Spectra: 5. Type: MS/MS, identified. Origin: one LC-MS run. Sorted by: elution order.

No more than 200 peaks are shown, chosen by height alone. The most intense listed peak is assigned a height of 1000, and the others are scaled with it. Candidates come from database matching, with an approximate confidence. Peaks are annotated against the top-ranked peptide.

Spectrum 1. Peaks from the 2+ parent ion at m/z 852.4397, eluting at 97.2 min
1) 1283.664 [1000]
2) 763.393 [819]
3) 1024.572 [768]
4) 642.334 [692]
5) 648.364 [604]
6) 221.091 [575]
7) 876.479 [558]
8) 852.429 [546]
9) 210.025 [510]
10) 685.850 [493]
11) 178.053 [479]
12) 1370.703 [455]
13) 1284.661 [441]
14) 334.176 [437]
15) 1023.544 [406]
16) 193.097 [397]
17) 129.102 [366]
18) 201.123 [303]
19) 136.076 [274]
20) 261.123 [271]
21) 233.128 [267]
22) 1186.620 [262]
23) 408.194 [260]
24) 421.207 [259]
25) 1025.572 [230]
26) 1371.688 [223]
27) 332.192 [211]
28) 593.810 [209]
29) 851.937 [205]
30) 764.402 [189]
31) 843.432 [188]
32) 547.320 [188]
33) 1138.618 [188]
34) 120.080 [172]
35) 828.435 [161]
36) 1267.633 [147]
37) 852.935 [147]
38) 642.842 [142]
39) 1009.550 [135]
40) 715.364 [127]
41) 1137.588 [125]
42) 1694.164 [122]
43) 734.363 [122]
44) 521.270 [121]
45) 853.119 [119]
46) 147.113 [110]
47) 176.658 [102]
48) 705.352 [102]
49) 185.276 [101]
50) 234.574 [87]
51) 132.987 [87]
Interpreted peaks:
| m/z | ion |
|---|---|
| 147.113 | y1 +K |
| 332.192 | y3 +GQ |
| 547.320 | y5 +SK |
| 648.364 | y6 +T |
| 763.393 | y7 +N(deam) |
| 876.479 | y8 +I |
| 1023.544 | y9 +F |
| 1186.620 | y10 +Y |
| 593.810 | y10++ |
| 1283.664 | y11 +P |
| 642.334 | y11++ |
| 1370.703 | y12 +S |
| 685.850 | y12++ |
| 221.091 | b2 +GY |
| 334.176 | b3 +I |
| 421.207 | b4 +S |
| 129.102 | y1-H2O |
| 193.097 | a2 |
| 843.432 | p-H2O++ |
| 852.429 | p++ |
| 201.123 | internal IS |
| 233.128 | internal PY-CO |
| 261.123 | internal PY |
| 408.194 | internal PYF |
| 120.080 | Imm-F |
| 136.076 | Imm-Y |
| 764.402 | y7 isotope |
| 852.935 | p++ isotope |
| 1284.661 | y11 isotope |
Top hit: GYISPYFIN(deam)TSKGQK
Conf.: almost certain, 99%
Molecular formula: C79H118N18O24
Calculated monoisotopic mass: 1702.8566 Da
Precursor error: +4.8 ppm
Bonds covered: 11 of 14

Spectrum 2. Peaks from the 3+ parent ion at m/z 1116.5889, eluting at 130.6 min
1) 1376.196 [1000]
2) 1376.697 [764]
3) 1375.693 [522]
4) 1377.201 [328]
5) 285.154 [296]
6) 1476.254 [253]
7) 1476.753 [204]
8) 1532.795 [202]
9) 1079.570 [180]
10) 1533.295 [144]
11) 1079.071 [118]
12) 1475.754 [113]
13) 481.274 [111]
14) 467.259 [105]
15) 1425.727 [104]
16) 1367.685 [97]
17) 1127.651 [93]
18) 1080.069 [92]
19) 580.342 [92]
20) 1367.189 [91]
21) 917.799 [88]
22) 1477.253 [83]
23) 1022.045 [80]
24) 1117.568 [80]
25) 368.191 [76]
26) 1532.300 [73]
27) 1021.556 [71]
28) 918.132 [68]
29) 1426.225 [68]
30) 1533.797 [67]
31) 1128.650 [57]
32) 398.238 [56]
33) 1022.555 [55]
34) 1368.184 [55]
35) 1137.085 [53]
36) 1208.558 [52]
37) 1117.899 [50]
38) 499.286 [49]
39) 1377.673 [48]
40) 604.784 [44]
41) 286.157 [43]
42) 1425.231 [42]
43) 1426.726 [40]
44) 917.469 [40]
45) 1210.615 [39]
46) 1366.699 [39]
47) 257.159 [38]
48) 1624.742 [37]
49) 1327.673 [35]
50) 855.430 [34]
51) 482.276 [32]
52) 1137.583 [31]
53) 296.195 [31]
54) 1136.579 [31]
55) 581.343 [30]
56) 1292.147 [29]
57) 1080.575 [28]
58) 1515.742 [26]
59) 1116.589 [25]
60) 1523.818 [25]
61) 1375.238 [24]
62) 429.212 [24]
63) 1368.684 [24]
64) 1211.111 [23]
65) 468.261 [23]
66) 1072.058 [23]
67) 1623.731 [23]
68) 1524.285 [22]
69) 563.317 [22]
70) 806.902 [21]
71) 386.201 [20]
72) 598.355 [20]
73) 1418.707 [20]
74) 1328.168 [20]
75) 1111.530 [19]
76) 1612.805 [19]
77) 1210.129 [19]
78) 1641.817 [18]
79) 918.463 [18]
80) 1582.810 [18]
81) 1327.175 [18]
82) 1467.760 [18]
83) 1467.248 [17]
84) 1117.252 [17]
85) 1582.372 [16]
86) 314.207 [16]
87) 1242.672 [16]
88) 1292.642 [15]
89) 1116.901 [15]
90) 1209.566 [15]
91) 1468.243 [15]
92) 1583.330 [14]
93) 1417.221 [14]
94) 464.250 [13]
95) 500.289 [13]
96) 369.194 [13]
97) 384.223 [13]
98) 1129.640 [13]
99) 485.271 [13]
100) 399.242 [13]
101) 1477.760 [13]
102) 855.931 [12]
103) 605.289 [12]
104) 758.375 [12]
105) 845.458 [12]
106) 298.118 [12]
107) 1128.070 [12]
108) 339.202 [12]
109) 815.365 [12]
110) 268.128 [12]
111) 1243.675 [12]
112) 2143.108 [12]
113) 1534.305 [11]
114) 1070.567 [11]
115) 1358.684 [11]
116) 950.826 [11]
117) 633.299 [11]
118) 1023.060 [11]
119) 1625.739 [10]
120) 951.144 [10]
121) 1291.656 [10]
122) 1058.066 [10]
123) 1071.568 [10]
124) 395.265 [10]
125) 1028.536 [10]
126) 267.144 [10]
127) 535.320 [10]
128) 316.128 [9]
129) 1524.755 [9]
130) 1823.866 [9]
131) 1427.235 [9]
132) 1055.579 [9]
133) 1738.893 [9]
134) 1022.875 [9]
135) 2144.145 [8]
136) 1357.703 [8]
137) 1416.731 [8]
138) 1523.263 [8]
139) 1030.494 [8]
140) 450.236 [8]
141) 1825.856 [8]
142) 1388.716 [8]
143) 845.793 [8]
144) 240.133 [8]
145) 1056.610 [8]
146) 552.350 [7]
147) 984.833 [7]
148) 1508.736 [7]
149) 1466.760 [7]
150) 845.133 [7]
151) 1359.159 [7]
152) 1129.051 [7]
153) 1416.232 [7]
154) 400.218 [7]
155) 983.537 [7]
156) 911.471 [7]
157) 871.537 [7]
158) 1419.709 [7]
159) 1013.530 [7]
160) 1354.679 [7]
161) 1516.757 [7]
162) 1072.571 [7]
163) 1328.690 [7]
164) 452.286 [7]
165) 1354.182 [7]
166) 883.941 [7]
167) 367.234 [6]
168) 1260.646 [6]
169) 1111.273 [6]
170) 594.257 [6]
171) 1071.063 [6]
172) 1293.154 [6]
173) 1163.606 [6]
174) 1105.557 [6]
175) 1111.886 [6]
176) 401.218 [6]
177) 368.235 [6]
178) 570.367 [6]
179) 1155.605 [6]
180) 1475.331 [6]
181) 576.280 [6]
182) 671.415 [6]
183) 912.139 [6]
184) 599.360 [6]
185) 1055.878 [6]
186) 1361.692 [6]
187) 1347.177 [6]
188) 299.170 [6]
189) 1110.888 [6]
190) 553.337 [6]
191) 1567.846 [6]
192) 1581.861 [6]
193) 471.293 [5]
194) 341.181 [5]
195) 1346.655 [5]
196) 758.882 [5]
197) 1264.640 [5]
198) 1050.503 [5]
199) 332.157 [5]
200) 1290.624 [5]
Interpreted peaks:
| m/z | ion |
|---|---|
| 671.415 | y6 |
| 871.537 | y8 +IS |
| 1056.610 | y10 +GQ |
| 1127.651 | y11 +A |
| 1242.672 | y12 +D |
| 1021.556 | y19++ |
| 1079.071 | y20++ +D |
| 1136.579 | y21++ +N(deam) |
| 1210.129 | y22++ +F |
| 1291.656 | y23++ +Y |
| 1327.175 | y24++ +A |
| 1375.693 | y25++ +P |
| 1425.231 | y26++ +V |
| 1475.754 | y27++ +T |
| 1532.300 | y28++ +I |
| 285.154 | b3 +NAV |
| 398.238 | b4 +I |
| 499.286 | b5 +T |
| 598.355 | b6 +V |
| 1070.567 | y20-NH3++ |
| 1128.070 | y21-NH3++ |
| 1366.699 | y25-H2O++ |
| 1367.189 | y25-NH3++ |
| 1416.232 | y26-H2O++ |
| 1466.760 | y27-H2O++ |
| 1467.248 | y27-NH3++ |
| 267.144 | b3-H2O |
| 268.128 | b3-NH3 |
| 481.274 | b5-H2O |
| 580.342 | b6-H2O |
| 1358.684 | b26-H2O++ |
| 1359.159 | b26-NH3++ |
| 257.159 | a3 |
| 471.293 | a5 |
| 296.195 | internal VIT-H2O |
| 299.170 | internal GQI |
| 314.207 | internal VIT |
| 332.157 | internal PAY |
| 384.223 | internal GLNV |
| 386.201 | internal GQIS |
| 594.257 | internal PAYFN(deam) |
| 286.157 | b3 isotope |
| 399.242 | b4 isotope |
| 482.276 | b5-H2O isotope |
| 500.289 | b5 isotope |
| 581.343 | b6-H2O isotope |
| 599.360 | b6 isotope |
| 1071.063 | y20-NH3++ isotope |
| 1071.568 | y20-NH3++ 2nd isotope |
| 1079.570 | y20++ isotope |
| 1080.069 | y20++ 2nd isotope |
| 1080.575 | y20++ 3rd isotope |
| 1128.650 | y11 isotope |
| 1137.085 | y21++ isotope |
| 1137.583 | y21++ 2nd isotope |
| 1243.675 | y12 isotope |
| 1292.147 | y23++ isotope |
| 1292.642 | y23++ 2nd isotope |
| 1293.154 | y23++ 3rd isotope |
| 1327.673 | y24++ isotope |
| 1328.168 | y24++ 2nd isotope |
| 1367.685 | y25-NH3++ isotope |
| 1368.184 | y25-NH3++ 2nd isotope |
| 1368.684 | y25-NH3++ 3rd isotope |
| 1376.196 | y25++ isotope |
| 1376.697 | y25++ 2nd isotope |
| 1377.201 | y25++ 3rd isotope |
| 1416.731 | y26-H2O++ isotope |
| 1425.727 | y26++ isotope |
| 1426.225 | y26++ 2nd isotope |
| 1426.726 | y26++ 3rd isotope |
| 1467.760 | y27-NH3++ isotope |
| 1476.254 | y27++ isotope |
| 1476.753 | y27++ 2nd isotope |
| 1477.253 | y27++ 3rd isotope |
| 1532.795 | y28++ isotope |
| 1533.295 | y28++ 2nd isotope |
| 1533.797 | y28++ 3rd isotope |
Top hit: NAVITVPAYFN(deam)DSQRQATKDAGQISGLNVLR
Conf.: highly likely, 90%
Molecular formula: C145H235N43O48
Calculated monoisotopic mass: 3346.7270 Da
Precursor error: +5.3 ppm
Bonds covered: 15 of 30

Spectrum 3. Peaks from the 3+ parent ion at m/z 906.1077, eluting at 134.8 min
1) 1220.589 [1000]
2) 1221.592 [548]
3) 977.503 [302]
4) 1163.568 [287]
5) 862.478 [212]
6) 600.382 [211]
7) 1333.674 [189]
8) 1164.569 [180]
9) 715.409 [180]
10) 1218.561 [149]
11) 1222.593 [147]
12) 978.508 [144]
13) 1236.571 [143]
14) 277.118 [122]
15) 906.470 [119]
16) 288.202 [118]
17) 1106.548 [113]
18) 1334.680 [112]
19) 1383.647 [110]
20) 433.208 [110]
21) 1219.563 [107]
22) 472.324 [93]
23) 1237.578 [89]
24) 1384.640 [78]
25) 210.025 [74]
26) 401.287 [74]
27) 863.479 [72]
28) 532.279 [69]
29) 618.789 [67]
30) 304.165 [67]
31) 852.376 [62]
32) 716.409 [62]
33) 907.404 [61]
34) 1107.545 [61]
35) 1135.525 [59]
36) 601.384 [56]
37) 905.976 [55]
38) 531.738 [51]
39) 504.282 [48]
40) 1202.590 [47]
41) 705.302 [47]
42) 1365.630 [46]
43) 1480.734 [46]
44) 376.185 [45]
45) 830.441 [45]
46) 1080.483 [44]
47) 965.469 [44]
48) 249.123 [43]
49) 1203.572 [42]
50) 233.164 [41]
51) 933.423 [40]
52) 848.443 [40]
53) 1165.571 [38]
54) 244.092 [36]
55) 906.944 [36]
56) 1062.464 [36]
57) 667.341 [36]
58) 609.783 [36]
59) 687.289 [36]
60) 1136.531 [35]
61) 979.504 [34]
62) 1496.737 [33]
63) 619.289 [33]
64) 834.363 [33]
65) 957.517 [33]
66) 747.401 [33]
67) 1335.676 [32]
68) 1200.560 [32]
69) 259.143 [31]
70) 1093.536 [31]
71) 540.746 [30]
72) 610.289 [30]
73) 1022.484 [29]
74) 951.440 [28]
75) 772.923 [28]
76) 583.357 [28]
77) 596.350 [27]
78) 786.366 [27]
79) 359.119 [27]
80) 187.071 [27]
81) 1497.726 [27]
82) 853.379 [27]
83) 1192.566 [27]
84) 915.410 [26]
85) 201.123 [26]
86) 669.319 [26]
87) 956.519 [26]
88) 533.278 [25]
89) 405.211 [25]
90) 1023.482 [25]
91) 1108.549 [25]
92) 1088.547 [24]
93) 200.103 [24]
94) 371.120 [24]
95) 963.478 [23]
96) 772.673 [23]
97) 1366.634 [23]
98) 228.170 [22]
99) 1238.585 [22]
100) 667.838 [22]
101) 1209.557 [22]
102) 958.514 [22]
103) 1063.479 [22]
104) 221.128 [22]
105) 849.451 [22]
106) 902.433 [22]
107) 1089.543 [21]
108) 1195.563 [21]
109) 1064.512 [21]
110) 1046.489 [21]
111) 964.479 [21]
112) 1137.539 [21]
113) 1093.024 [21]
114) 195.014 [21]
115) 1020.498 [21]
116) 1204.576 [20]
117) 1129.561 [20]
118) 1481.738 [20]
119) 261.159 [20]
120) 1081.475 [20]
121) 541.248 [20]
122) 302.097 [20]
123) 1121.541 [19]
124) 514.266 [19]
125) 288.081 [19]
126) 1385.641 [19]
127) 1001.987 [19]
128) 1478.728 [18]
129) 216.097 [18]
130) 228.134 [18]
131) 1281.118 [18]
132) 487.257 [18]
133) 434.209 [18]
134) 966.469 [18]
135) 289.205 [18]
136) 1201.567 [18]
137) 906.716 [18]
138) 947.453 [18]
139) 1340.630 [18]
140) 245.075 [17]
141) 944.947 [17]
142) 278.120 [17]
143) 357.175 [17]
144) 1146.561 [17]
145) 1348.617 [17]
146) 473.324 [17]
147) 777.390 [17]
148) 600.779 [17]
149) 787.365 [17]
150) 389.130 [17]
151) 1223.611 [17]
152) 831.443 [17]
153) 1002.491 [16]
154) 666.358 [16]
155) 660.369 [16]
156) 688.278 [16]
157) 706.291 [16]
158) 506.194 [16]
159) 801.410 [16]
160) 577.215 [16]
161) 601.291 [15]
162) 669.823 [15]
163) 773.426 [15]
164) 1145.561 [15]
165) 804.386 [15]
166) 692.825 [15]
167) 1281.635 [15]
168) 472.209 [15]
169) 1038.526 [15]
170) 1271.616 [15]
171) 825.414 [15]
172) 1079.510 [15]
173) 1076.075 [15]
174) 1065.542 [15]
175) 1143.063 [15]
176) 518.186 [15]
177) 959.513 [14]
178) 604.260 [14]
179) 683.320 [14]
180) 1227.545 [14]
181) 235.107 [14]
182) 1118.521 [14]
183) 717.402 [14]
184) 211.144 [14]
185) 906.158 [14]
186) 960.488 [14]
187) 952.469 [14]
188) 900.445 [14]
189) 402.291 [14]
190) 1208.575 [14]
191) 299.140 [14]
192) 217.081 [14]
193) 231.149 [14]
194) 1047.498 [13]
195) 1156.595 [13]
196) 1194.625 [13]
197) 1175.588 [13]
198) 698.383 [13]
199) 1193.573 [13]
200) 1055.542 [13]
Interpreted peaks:
| m/z | ion |
|---|---|
| 288.202 | y2 +LR |
| 401.287 | y3 +L |
| 472.324 | y4 +A |
| 600.382 | y5 +Q |
| 715.409 | y6 +D |
| 862.478 | y7 +F |
| 977.503 | y8 +D |
| 1106.548 | y9 +E |
| 1163.568 | y10 +G |
| 1220.589 | y11 +G |
| 1333.674 | y12 +L |
| 667.341 | y12++ |
| 1480.734 | y13 +F |
| 1093.024 | y20++ |
| 304.165 | b3 +GVF |
| 433.208 | b4 +E |
| 532.279 | b5 +V |
| 660.369 | b6 +K |
| 747.401 | b7 +S |
| 848.443 | b8 +T |
| 963.478 | b9 +N(deam) |
| 1020.498 | b10 +G |
| 1135.525 | b11 +D |
| 1236.571 | b12 +T |
| 618.789 | b12++ |
| 1383.647 | b13 +F |
| 1496.737 | b14 +L |
| 583.357 | y5-NH3 |
| 698.383 | y6-NH3 |
| 1145.561 | y10-H2O |
| 1202.590 | y11-H2O |
| 1203.572 | y11-NH3 |
| 514.266 | b5-H2O |
| 830.441 | b8-H2O |
| 1218.561 | b12-H2O |
| 609.783 | b12-H2O++ |
| 1365.630 | b13-H2O |
| 683.320 | b13-H2O++ |
| 1478.728 | b14-H2O |
| 405.211 | a4 |
| 504.282 | a5 |
| 1208.575 | a12 |
| 187.071 | internal GE |
| 200.103 | internal QA |
| 216.097 | internal DQ-CO |
| 217.081 | internal TN(deam) |
| 221.128 | internal TF-CO |
| 228.134 | internal LGG |
| 228.170 | internal VK |
| 233.164 | internal FL-CO |
| 244.092 | internal DQ |
| 245.075 | internal ED |
| 249.123 | internal TF |
| 261.159 | internal FL |
| 277.118 | internal FE |
| 288.081 | internal N(deam)GD |
| 302.097 | internal GED |
| 357.175 | internal LGGE |
| 359.119 | internal GGED |
| 376.185 | internal VFE |
| 389.130 | internal TN(deam)GD |
| 278.120 | internal FE isotope |
| 289.205 | y2 isotope |
| 402.291 | y3 isotope |
| 434.209 | b4 isotope |
| 473.324 | y4 isotope |
| 533.278 | b5 isotope |
| 601.384 | y5 isotope |
| 610.289 | b12-H2O++ isotope |
| 619.289 | b12++ isotope |
| 667.838 | y12++ isotope |
| 716.409 | y6 isotope |
| 831.443 | b8-H2O isotope |
| 849.451 | b8 isotope |
| 863.479 | y7 isotope |
| 964.479 | b9 isotope |
| 978.508 | y8 isotope |
| 979.504 | y8 2nd isotope |
| 1107.545 | y9 isotope |
| 1108.549 | y9 2nd isotope |
| 1136.531 | b11 isotope |
| 1137.539 | b11 2nd isotope |
| 1146.561 | y10-H2O isotope |
| 1164.569 | y10 isotope |
| 1165.571 | y10 2nd isotope |
| 1204.576 | y11-NH3 isotope |
| 1219.563 | b12-H2O isotope |
| 1221.592 | y11 isotope |
| 1222.593 | y11 2nd isotope |
| 1237.578 | b12 isotope |
| 1238.585 | b12 2nd isotope |
| 1334.680 | y12 isotope |
| 1335.676 | y12 2nd isotope |
| 1366.634 | b13-H2O isotope |
| 1384.640 | b13 isotope |
| 1385.641 | b13 2nd isotope |
| 1481.738 | y13 isotope |
Top hit: GVFEVKSTN(deam)GDTFLGGEDFDQALLR
Conf.: almost certain, 99%
Molecular formula: C120H182N30O42
Calculated monoisotopic mass: 2715.3028 Da
Precursor error: -0.6 ppm
Bonds covered: 21 of 24

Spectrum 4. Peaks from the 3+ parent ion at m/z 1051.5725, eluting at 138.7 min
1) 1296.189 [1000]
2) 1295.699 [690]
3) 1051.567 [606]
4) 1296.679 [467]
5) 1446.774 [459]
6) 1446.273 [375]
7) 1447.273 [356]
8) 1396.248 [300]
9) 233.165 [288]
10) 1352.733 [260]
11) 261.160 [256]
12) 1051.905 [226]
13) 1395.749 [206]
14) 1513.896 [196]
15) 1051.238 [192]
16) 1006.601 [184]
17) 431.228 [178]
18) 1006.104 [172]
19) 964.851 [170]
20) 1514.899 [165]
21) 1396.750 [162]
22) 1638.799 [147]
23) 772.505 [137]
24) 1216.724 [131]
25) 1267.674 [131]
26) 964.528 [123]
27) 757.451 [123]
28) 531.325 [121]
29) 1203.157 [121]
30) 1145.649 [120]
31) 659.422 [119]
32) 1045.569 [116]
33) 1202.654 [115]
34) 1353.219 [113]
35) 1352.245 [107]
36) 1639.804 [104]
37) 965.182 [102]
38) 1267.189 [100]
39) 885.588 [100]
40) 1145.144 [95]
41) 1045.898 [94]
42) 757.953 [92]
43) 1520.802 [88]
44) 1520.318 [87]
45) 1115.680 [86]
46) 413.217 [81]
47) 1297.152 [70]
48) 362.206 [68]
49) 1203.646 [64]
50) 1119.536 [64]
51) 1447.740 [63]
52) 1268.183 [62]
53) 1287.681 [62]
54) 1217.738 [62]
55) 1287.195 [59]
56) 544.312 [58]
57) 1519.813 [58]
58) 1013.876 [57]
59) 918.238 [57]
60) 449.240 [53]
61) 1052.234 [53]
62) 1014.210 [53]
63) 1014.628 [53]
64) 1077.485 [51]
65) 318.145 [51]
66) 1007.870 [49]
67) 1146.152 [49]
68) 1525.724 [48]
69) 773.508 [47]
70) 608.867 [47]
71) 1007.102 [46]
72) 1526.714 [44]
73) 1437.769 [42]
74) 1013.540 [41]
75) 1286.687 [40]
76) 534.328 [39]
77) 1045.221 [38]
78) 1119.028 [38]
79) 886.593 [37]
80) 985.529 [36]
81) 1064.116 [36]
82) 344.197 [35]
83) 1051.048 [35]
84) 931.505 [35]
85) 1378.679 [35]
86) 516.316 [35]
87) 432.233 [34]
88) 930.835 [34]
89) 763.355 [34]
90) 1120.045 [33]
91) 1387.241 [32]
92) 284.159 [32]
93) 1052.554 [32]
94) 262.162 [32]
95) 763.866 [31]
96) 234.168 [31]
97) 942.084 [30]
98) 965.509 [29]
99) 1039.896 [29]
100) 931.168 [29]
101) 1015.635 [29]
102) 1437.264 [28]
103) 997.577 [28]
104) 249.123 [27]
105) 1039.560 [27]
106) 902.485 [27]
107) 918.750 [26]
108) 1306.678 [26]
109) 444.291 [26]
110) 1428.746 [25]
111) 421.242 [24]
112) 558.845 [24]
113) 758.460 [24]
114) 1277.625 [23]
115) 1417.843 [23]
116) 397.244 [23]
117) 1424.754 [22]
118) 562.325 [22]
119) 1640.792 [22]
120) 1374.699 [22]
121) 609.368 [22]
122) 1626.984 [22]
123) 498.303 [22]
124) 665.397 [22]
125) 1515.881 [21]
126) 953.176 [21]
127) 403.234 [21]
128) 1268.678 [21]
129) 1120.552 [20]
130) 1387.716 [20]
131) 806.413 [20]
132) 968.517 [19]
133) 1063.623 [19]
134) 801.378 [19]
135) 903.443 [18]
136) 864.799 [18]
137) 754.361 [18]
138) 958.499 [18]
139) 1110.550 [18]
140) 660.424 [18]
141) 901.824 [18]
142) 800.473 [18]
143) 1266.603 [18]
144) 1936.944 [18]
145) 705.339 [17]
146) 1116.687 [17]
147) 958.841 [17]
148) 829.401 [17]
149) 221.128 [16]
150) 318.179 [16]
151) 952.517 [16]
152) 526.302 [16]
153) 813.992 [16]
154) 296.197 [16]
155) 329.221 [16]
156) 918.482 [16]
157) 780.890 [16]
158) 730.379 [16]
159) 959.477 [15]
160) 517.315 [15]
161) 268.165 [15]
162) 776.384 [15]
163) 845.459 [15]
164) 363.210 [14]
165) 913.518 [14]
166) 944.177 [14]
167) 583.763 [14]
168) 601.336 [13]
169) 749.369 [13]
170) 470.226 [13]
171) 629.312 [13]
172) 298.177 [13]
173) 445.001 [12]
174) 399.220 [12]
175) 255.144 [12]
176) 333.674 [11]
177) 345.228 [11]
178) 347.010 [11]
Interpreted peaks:
| m/z | ion |
|---|---|
| 345.228 | y3 +VAR |
| 444.291 | y4 +V |
| 531.325 | y5 +S |
| 659.422 | y6 +K |
| 772.505 | y7 +L |
| 885.588 | y8 +I |
| 1014.628 | y9 +E |
| 1115.680 | y10 +T |
| 1216.724 | y11 +T |
| 608.867 | y11++ |
| 1513.896 | y14 +PSI |
| 757.451 | y14++ |
| 1626.984 | y15 +L |
| 813.992 | y15++ |
| 1006.104 | y18++ +ERV |
| 1063.623 | y19++ +D |
| 1145.144 | y20++ +Y |
| 1202.654 | y21++ +D |
| 1267.189 | y22++ +E |
| 1295.699 | y23++ +G |
| 1352.245 | y24++ +I |
| 1395.749 | y25++ +S |
| 930.835 | y25+++ |
| 1446.273 | y26++ +T |
| 1519.813 | y27++ +F |
| 1013.540 | y27+++ |
| 261.160 | b2 +IF |
| 362.206 | b3 +T |
| 449.240 | b4 +S |
| 562.325 | b5 +I |
| 1525.724 | b13 |
| 763.355 | b13++ |
| 1638.799 | b14 +L |
| 997.577 | y18-NH3++ |
| 1286.687 | y23-H2O++ |
| 1387.241 | y25-NH3++ |
| 1437.264 | y26-H2O++ |
| 344.197 | b3-H2O |
| 431.228 | b4-H2O |
| 544.312 | b5-H2O |
| 601.336 | b6-H2O |
| 730.379 | b7-H2O |
| 754.361 | b13-H2O++ |
| 903.443 | b16-NH3++ |
| 959.477 | b17-H2O++ |
| 233.165 | a2 |
| 421.242 | a4 |
| 534.328 | a5 |
| 1045.221 | p-H2O+++ |
| 1045.569 | p-NH3+++ |
| 1051.238 | p+++ |
| 221.128 | internal FT-CO |
| 249.123 | internal FT |
| 298.177 | internal LPS |
| 329.221 | internal LKS |
| 397.244 | internal VLPS |
| 498.303 | internal ERVL |
| 629.312 | internal PSITTE |
| 234.168 | a2 isotope |
| 262.162 | b2 isotope |
| 363.210 | b3 isotope |
| 432.233 | b4-H2O isotope |
| 609.368 | y11++ isotope |
| 660.424 | y6 isotope |
| 757.953 | y14++ isotope |
| 758.460 | y14++ 2nd isotope |
| 773.508 | y7 isotope |
| 886.593 | y8 isotope |
| 931.168 | y25+++ isotope |
| 931.505 | y25+++ 2nd isotope |
| 1006.601 | y18++ isotope |
| 1007.102 | y18++ 2nd isotope |
| 1013.876 | y27+++ isotope |
| 1014.210 | y27+++ 2nd isotope |
| 1015.635 | y9 isotope |
| 1045.898 | p-NH3+++ isotope |
| 1051.567 | p+++ isotope |
| 1051.905 | p+++ 2nd isotope |
| 1052.234 | p+++ 3rd isotope |
| 1064.116 | y19++ isotope |
| 1116.687 | y10 isotope |
| 1145.649 | y20++ isotope |
| 1146.152 | y20++ 2nd isotope |
| 1203.157 | y21++ isotope |
| 1217.738 | y11 isotope |
| 1287.195 | y23-H2O++ isotope |
| 1396.248 | y25++ isotope |
| 1396.750 | y25++ 2nd isotope |
| 1437.769 | y26-H2O++ isotope |
| 1446.774 | y26++ isotope |
| 1447.273 | y26++ 2nd isotope |
| 1514.899 | y14 isotope |
| 1520.318 | y27++ isotope |
| 1639.804 | b14 isotope |
Top hit: IFTSIGEDYDERVLPSITTEILKSVVAR via the M+1 peak
Conf.: almost certain, 99%
Molecular formula: C141H231N35O46
Calculated monoisotopic mass: 3150.6812 Da
Bonds covered: 21 of 27

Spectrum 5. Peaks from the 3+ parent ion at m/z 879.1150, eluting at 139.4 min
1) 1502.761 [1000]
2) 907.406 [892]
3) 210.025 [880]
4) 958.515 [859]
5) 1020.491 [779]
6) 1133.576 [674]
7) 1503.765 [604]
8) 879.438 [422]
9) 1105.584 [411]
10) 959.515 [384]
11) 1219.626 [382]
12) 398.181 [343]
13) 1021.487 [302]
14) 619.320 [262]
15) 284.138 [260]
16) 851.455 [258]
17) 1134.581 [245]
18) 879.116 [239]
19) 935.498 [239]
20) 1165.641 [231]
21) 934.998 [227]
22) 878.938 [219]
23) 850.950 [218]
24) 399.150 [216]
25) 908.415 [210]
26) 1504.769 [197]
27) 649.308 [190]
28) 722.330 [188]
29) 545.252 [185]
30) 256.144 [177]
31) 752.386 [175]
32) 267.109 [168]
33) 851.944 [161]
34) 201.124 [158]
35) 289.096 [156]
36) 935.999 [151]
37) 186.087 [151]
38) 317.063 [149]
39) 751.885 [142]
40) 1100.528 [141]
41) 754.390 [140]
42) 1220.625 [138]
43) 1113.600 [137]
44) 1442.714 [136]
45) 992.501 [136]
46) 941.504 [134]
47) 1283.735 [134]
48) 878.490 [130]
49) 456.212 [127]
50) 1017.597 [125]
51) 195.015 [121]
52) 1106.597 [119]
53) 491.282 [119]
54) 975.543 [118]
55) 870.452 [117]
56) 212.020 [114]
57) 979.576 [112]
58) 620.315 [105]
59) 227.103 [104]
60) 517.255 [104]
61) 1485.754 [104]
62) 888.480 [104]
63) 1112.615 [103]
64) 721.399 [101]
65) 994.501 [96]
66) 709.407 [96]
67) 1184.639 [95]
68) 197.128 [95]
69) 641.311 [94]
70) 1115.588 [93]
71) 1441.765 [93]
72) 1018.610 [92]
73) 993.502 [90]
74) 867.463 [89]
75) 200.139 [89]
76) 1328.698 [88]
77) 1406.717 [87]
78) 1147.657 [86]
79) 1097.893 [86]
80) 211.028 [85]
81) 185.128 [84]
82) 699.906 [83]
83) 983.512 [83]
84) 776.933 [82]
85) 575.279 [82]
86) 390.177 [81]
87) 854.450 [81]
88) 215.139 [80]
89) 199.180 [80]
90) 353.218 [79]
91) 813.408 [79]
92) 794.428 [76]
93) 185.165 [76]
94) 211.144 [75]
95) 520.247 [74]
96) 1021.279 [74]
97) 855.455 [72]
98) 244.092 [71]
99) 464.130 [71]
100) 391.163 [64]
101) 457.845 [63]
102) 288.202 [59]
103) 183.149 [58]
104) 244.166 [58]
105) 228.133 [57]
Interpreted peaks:
| m/z | ion |
|---|---|
| 649.308 | y5 |
| 958.515 | y8 +PLV |
| 1105.584 | y9 +F |
| 1219.626 | y10 +N |
| 1502.761 | y12 +PW |
| 751.885 | y12++ |
| 267.109 | b2 +HE |
| 520.247 | b5 +PVG |
| 619.320 | b6 +V |
| 722.330 | b7 +C |
| 390.177 | b8++ +G |
| 907.406 | b9 +Q |
| 1020.491 | b10 +I |
| 1133.576 | b11 +I |
| 992.501 | a10 |
| 879.116 | p+++ |
| 183.149 | internal IP-CO |
| 186.087 | internal GQ |
| 197.128 | internal PV |
| 211.144 | internal IP |
| 227.103 | internal EP |
| 256.144 | internal PW-CO |
| 284.138 | internal PW |
| 289.096 | internal CGQ |
| 353.218 | internal PVGV |
| 398.181 | internal PWN |
| 545.252 | internal PWNF |
| 752.386 | y12++ isotope |
| 908.415 | b9 isotope |
| 959.515 | y8 isotope |
| 993.502 | a10 isotope |
| 994.501 | a10 2nd isotope |
| 1021.487 | b10 isotope |
| 1106.597 | y9 isotope |
| 1134.581 | b11 isotope |
| 1220.625 | y10 isotope |
| 1503.765 | y12 isotope |
| 1504.769 | y12 2nd isotope |
Top hit: HEPVGVCGQIIPWNFPLVMQGWK
Conf.: almost certain, 99%
Molecular formula: C124H183N31O29S2
Calculated monoisotopic mass: 2634.3239 Da
Precursor error: -0.3 ppm
Bonds covered: 12 of 22

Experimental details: The study's record names Homo sapiens and Mus musculus. Peptides were produced with trypsin as the protease. Instrument used: Q Exactive.